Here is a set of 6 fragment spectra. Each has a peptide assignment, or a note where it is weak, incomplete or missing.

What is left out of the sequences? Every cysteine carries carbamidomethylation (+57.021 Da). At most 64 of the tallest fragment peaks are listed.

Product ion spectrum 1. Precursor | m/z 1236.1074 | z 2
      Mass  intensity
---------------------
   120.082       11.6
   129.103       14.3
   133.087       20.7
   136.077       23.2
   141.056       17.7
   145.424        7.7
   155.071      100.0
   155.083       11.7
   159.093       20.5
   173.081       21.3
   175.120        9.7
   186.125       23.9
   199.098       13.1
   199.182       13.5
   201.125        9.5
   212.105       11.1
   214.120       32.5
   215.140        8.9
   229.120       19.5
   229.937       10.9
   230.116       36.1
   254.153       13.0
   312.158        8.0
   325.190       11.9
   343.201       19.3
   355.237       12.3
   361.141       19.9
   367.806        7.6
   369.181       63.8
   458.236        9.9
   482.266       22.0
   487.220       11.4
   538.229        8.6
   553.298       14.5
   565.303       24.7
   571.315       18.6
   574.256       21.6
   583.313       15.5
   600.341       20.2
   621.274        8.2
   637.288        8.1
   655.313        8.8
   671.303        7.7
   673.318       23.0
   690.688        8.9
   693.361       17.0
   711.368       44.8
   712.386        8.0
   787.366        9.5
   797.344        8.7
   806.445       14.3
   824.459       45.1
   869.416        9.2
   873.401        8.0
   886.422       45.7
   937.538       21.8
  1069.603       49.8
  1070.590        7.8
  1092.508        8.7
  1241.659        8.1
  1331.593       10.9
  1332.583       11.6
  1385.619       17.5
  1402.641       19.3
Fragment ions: 1069.60 -> y10, 214.12 -> b2 +NV, 574.26 -> b6, 673.32 -> b7 +V, 787.37 -> b8 +N, 886.42 -> b9 +V, 1331.59 -> b13, 1402.64 -> b14 +A, 229.12 -> y2-NH3, 571.32 -> y5-NH3, 655.31 -> b7-H2O, 869.42 -> b9-NH3, 1385.62 -> b14-NH3, 186.13 -> a2, 254.15 -> int. PGV, 325.19 -> int. APGV, 343.20 -> int. LTQ, 355.24 -> int. QLL, 361.14 -> int. STGD, 369.18 -> int. PGVD, 482.27 -> int. PGVDL, 583.31 -> int. PGVDLT
What it could be:
1. NVSTGDVNVEMNAAPGVDLTQLLN [strong]
Mods: none
Precursor mass error: -0.3 ppm
Bond coverage: 7 of 23
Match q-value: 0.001

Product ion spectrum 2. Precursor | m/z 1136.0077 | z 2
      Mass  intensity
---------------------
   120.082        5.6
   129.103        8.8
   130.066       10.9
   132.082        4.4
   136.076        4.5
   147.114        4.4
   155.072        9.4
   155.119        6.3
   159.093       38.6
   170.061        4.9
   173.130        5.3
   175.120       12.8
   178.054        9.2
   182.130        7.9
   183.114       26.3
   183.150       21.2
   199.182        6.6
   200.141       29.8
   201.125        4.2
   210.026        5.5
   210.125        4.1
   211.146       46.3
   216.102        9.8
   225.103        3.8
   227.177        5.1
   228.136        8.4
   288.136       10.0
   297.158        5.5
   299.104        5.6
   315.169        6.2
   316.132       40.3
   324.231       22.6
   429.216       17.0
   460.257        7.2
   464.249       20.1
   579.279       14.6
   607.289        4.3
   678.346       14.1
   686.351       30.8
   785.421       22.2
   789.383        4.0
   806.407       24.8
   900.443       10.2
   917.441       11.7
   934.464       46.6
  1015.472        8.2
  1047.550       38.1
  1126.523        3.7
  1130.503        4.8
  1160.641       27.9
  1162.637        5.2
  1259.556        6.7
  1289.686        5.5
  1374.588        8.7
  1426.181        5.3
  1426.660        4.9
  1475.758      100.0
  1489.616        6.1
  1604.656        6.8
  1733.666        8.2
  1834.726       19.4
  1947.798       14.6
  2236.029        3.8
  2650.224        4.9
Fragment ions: 175.12 -> y1 +R, 460.26 -> y4 +GVE, 686.35 -> y6 +PE, 785.42 -> y7 +V, 900.44 -> y8 +D, 1015.47 -> y9 +D, 1130.50 -> y10 +D, 1259.56 -> y11 +E, 1374.59 -> y12 +D, 1489.62 -> y13 +D, 1604.66 -> y14 +D, 1733.67 -> y15 +E, 1834.73 -> y16 +T, 1947.80 -> y17 +L, 211.15 -> b2 +PL, 324.23 -> b3 +I, 183.15 -> a2
What it could be:
1. PLILTEDDDEDDDVPEGVER [very strong]
Mods: none
Precursor mass error: -2.9 ppm
Bond coverage: 15 of 19
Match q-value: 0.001

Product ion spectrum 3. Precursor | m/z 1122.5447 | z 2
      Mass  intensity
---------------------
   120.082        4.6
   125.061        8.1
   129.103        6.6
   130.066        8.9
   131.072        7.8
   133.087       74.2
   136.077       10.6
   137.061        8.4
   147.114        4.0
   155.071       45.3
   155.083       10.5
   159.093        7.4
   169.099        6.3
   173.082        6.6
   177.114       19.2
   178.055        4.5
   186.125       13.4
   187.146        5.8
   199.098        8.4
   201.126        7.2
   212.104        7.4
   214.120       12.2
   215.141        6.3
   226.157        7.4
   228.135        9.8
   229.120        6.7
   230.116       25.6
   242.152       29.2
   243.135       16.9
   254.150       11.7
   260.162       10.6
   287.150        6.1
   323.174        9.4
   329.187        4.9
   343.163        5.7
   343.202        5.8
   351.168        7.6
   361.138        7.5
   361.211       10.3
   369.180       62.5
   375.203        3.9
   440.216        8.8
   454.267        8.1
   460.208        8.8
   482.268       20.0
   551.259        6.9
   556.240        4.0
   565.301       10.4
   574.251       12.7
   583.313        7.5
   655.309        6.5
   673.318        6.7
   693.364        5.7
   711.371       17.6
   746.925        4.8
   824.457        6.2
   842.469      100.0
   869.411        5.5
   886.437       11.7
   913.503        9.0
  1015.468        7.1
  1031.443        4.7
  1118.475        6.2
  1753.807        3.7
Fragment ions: 260.16 -> y2 +QL, 361.21 -> y3 +T, 842.47 -> y8, 913.50 -> y9 +A, 214.12 -> b2 +NV, 574.25 -> b6, 673.32 -> b7 +V, 886.44 -> b9 +NV, 1015.47 -> b10 +E, 242.15 -> y2-H2O, 243.14 -> y2-NH3, 343.20 -> y3-H2O, 824.46 -> y8-H2O, 556.24 -> b6-H2O, 655.31 -> b7-H2O, 869.41 -> b9-NH3, 186.13 -> a2, 254.15 -> int. PGV, 343.16 -> int. NVE, 361.14 -> int. STGD, 369.18 -> int. PGVD, 583.31 -> int. PGVDLT
What it could be:
1. NVSTGDVNVEMNAAPGVDLTQL [strong]
Mods: none
Precursor mass error: +0.4 ppm
Bond coverage: 9 of 21
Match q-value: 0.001

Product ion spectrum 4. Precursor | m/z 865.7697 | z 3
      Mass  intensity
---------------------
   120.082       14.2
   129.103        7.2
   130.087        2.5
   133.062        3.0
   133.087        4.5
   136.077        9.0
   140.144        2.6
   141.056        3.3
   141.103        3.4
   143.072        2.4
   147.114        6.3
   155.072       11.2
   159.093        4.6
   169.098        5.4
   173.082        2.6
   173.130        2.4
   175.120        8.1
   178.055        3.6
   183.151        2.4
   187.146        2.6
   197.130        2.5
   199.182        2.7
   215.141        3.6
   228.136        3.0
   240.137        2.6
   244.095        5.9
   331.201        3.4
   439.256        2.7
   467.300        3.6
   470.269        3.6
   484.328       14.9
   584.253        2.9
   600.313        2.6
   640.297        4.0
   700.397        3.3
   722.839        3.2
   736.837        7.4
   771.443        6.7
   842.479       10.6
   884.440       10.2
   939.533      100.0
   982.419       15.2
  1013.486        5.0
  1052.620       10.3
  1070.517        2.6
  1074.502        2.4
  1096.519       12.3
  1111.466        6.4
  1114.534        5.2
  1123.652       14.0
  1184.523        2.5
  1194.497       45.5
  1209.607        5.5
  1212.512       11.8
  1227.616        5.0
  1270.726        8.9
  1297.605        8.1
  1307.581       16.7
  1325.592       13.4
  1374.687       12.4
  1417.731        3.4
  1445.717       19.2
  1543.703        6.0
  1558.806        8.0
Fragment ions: no assignments
What it could be: none found

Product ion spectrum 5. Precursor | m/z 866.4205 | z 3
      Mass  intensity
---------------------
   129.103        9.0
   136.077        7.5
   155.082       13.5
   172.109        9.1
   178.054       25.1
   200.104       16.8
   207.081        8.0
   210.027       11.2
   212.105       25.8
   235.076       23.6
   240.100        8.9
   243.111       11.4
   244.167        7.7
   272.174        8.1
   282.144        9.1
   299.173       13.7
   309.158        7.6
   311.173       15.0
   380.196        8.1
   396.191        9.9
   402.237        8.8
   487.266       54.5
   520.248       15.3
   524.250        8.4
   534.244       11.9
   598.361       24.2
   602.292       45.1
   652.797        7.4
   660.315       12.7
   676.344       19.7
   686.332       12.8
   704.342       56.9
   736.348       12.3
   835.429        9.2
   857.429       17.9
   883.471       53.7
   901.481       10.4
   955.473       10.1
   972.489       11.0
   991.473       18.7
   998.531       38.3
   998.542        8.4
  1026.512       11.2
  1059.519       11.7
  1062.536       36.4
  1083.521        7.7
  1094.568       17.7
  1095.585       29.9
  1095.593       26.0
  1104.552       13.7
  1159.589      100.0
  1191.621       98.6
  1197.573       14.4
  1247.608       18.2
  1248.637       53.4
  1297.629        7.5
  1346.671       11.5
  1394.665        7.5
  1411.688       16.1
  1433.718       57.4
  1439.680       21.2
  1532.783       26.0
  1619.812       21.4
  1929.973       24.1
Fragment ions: 1394.67 -> y13, 602.29 -> b10++, 129.10 -> y1-H2O, 1059.52 -> y19-NH3++, 136.08 -> imm Y
What it could be:
1. DYIALNEDLRSWTAADMAAQ(deam)ITK [very weak]
2. DYIALN(deam)EDLRSWTAADMAAQITK [very weak]
3. RQMASFQESVGETSSQSVVVAVDR [very weak]
4. DYIALNEDLRSWTAADMAAQITK picked at isotope +1 [very weak]

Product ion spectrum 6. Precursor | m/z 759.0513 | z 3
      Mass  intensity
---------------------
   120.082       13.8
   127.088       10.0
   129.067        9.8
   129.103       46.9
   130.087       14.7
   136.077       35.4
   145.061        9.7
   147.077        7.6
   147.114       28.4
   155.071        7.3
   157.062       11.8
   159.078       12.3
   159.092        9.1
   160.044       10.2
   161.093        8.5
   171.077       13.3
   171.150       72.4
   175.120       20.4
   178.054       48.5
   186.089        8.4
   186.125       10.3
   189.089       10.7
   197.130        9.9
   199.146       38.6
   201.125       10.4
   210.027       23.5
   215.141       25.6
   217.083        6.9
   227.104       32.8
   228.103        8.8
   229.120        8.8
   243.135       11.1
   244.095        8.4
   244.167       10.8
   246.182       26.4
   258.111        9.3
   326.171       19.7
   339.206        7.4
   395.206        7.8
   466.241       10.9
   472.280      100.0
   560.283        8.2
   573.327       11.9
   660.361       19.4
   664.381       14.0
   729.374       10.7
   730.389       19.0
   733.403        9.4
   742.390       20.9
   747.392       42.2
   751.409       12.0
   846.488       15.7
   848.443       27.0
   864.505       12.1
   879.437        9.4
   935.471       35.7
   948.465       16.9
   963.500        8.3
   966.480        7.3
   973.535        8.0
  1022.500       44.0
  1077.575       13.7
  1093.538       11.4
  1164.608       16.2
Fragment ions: 147.11 -> y1 +K, 246.18 -> y2 +V, 472.28 -> y4 +PE, 573.33 -> y5 +T, 660.36 -> y6 +S, 747.39 -> y7 +S, 848.44 -> y8 +T, 935.47 -> y9 +S, 1022.50 -> y10 +S, 1093.54 -> y11 +A, 199.15 -> b2 +VV, 664.38 -> b7, 751.41 -> b8 +S, 864.51 -> b9 +I, 129.10 -> y1-H2O, 130.09 -> y1-NH3, 729.37 -> y7-H2O, 339.21 -> b4-H2O, 733.40 -> b8-H2O, 846.49 -> b9-H2O, 1077.58 -> b12-H2O, 1164.61 -> b13-H2O, 171.15 -> a2, 145.06 -> int. SG, 159.08 -> int. AS, 161.09 -> int. ST-CO, 171.08 -> int. ST-H2O, 189.09 -> int. ST, 201.13 -> int. SI, 227.10 -> int. PE, 229.12 -> int. EV, 326.17 -> int. PEV, 395.21 -> int. ASVH
What it could be:
1. VVASVHASISGSSASSTSSTPEVK [very strong]
Mods: none
Precursor mass error: -0.8 ppm
Bond coverage: 14 of 23
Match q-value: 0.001

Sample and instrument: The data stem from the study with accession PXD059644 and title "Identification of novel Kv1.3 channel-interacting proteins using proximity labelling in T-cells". Source organism: Homo sapiens. Proximity-labelling proteomics to find proteins interacting with the Kv1.3 potassium channel in Jurkat T cells. TurboID was fused to the N or C terminus of Kv1.3, or to a C-terminal fusion lacking the PDZ-binding motif, and stably expressed. Biotinylated proteins (streptavidin pull-down) and whole-cell proteomes were compared with untransduced control cells (n=3 per group). The protease used was trypsin. Acquisition instrument: Q Exactive. These are deconvoluted peaks, so an ion of higher charge, the precursor included, can appear at its 1+ m/z.